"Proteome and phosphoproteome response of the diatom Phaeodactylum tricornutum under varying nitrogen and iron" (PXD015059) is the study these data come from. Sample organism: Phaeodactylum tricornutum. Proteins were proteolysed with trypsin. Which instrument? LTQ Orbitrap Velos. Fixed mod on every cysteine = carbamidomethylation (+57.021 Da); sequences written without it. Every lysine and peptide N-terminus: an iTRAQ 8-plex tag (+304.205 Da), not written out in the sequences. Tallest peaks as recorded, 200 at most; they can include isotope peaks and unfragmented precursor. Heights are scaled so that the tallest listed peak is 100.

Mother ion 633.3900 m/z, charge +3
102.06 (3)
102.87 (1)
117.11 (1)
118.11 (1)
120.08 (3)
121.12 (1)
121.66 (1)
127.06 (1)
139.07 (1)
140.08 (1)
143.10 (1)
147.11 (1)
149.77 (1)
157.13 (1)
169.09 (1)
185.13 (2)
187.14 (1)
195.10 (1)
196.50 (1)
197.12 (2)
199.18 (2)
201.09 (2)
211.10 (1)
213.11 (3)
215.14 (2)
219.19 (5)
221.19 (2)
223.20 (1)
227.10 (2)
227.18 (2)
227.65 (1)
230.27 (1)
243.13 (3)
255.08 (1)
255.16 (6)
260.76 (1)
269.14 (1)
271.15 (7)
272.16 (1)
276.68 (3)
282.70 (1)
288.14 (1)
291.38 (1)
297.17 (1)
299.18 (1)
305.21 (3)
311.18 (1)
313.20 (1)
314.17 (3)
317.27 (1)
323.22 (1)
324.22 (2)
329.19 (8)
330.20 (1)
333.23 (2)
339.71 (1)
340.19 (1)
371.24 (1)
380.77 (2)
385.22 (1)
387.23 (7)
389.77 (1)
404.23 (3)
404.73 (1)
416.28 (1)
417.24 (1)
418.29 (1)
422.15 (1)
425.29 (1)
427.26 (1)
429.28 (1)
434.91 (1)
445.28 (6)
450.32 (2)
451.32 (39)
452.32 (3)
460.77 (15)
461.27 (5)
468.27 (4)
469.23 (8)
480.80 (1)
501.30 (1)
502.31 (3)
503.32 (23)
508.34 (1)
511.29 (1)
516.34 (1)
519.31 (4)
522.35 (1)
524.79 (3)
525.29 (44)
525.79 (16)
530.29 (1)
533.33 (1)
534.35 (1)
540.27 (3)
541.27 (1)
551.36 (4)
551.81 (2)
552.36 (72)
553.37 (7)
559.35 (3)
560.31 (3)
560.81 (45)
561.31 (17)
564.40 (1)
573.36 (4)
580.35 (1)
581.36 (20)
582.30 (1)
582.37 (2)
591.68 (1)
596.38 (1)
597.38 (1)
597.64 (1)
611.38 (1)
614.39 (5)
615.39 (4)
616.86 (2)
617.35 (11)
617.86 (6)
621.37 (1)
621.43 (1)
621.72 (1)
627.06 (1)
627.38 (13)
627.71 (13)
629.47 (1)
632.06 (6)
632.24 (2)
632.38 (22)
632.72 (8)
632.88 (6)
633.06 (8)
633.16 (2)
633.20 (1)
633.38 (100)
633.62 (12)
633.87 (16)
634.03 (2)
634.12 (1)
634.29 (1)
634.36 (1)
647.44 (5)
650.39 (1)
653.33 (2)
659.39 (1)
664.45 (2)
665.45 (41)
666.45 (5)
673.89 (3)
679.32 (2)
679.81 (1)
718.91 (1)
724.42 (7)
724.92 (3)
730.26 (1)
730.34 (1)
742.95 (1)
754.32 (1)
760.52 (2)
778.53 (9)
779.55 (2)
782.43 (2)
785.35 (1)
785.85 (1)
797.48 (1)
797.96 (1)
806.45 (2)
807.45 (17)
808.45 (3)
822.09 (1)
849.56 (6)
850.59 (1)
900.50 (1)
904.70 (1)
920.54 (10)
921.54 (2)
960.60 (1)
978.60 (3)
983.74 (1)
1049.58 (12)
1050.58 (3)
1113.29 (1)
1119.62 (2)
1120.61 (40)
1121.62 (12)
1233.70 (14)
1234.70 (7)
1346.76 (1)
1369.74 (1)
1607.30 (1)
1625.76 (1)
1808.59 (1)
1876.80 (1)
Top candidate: YLPEIEALLTK
How sure: near certain
Modified residues: only the fixed ones
Theoretical neutral mass: 1897.1386 Da
Mass error: +5.1 ppm
Intensity explained: 52%
Cleavages seen: 9 of 10
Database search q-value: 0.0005
Protein: Homoserine dehydrogenase (PTTT1_LOCUS54765, A0A8J9TFZ9)
Neutral mass: 1897.148 Da
Order not shown by the fragments: P3-E4
Ion assignments:
451.32: y1
552.36: y2
276.68: y2^2
665.45: y3
333.23: y3^2
778.53: y4
389.77: y4^2
849.56: y5
425.29: y5^2
978.60: y6
468.27: b1
581.36: b2
807.45: b4
920.54: b5
1049.58: b6
1120.61: b7
1233.70: b8
534.35: y2-18
647.44: y3-18
324.22: y3-18^2
760.52: y4-18
380.77: y4-18^2
416.28: y5-18^2
960.60: y6-18
480.80: y6-18^2
650.39: y9-18^2
627.38: p-18^3
633.38: p^3
187.14: internal LT-28
199.18: internal LL-28
201.09: internal EA
215.14: internal LT
227.10: internal PE
227.18: internal LL
243.13: internal EI
314.17: internal IEA
427.26: internal IEAL
469.23: internal PEIE
102.06: immonium E
305.21: whole tag
117.11: reporter
118.11: reporter
121.12: reporter
452.32: y1 iso1
553.37: y2 iso1
627.71: p-18^3 iso1
666.45: y3 iso1
808.45: b4 iso1
921.54: b5 iso1
1050.58: b6 iso1
1121.62: b7 iso1
1234.70: b8 iso1